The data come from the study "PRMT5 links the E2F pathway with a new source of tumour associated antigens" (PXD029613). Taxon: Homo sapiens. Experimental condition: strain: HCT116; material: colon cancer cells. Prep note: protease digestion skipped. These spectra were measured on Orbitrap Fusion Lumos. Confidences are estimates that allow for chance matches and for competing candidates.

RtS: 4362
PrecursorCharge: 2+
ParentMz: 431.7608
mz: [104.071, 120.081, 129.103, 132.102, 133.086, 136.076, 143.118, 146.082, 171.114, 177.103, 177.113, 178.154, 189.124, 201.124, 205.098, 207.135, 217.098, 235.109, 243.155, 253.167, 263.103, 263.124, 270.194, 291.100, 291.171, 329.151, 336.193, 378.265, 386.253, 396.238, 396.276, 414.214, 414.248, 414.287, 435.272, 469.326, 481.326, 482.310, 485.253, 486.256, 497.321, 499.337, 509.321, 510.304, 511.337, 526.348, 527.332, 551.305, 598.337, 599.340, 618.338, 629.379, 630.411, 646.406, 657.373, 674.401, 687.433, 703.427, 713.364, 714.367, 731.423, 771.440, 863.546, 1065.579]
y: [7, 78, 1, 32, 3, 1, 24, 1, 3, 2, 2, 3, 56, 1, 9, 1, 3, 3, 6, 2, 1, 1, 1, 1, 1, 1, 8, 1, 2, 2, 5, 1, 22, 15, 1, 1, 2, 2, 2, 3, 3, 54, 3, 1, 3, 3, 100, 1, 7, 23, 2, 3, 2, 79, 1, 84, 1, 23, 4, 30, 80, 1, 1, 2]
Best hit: RLGSIFGL (firm, 99%)
Formula: C40H67N11O10 | Intensity explained: 78% | Bond coverage: 5 of 7 | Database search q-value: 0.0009 | From protein: 26S proteasome non-ATPase regulatory subunit 2 (PSMD2, Q13200) | Measured neutral mass: 861.507 Da | Residues the ladder does not order: R1-L2, G3-S4
Identified fragments: 527.332 = b5, 674.401 = b6, 731.423 = b7, 646.406 = a6, 120.081 = Imm-F, 189.124 = y2, 499.337 = a5, 132.102 = y1, 703.427 = a7, 414.248 = b4, 205.098 = int. FG, 336.193 = y3, 171.114 = y2-H2O, 509.321 = b5-H2O, 396.238 = b4-H2O, 177.103 = int. FG-CO, 253.167 = b2-NH3, 386.253 = a4, 657.373 = b6-NH3, 270.194 = b2, 510.304 = b5-NH3, 201.124 = int. SI